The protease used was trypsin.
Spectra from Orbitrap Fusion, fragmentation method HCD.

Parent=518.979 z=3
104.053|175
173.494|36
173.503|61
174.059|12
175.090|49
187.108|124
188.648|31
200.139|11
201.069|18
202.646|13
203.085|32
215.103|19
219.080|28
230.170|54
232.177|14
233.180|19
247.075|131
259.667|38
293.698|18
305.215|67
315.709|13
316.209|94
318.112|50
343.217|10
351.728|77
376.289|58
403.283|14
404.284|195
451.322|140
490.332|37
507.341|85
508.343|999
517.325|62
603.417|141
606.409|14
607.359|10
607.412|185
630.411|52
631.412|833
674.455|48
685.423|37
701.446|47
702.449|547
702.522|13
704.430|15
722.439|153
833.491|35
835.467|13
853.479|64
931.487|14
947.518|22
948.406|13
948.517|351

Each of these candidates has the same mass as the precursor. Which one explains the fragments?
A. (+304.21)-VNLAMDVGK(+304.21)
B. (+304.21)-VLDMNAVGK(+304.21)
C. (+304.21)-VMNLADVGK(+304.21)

A, (+304.21)-VNLAMDVGK(+304.21).

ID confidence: confident
Fragment annotation: y2 508.343, b3 631.412, b4 702.449, b6 948.517, b1 404.284, y3 607.412, imm(M) 104.053, y4 722.439, a3 603.417, y1 451.322, internal-MD 247.075, internal-DV-CO 187.108, intact tag 305.215, y5 853.479, a1 376.289, internal-AMD 318.112, internal-AM-CO 175.090, a4 674.455, a2 490.332, b4-NH3 685.423, b5 833.491, internal-AM 203.085, internal-MD-CO 219.080, internal-DV 215.103, y4-H2O 704.430, b6-NH3 931.487, y5-H2O 835.467